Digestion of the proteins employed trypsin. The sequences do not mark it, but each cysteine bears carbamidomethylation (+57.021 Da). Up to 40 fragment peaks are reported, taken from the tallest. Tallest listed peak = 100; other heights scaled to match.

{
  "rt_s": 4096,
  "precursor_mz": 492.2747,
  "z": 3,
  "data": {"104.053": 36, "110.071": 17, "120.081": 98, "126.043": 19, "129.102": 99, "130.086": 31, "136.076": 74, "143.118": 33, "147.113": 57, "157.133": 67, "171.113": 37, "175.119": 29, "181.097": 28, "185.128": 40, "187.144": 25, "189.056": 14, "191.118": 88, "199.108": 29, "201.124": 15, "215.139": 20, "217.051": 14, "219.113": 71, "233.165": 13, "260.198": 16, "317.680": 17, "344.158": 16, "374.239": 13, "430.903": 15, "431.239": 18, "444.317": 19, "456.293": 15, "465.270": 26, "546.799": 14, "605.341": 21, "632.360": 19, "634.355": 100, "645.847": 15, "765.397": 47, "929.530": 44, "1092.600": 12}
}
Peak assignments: y1-18 129.102, y1-17 130.086, imm(Y) 136.076, y1 147.113, a2 157.133, b2 185.128, y11^3 430.903, y11^3+i 431.239, y8^2 465.270, y9^2 546.799, y5 632.360, y11^2 645.847, y8 929.530, y9 1092.600
Potential peptides:
* IAPTYPSLDELKK - good
Modified residues: none; Molecular formula: C68H111N15O21; Monoisotopic mass: 1473.8079 Da; Mass error: -3.8 ppm; Explained intensity: 39%; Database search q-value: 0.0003; Order not fixed by the main ion series: I1-A2, P3-T4, P6-L8, D9-K12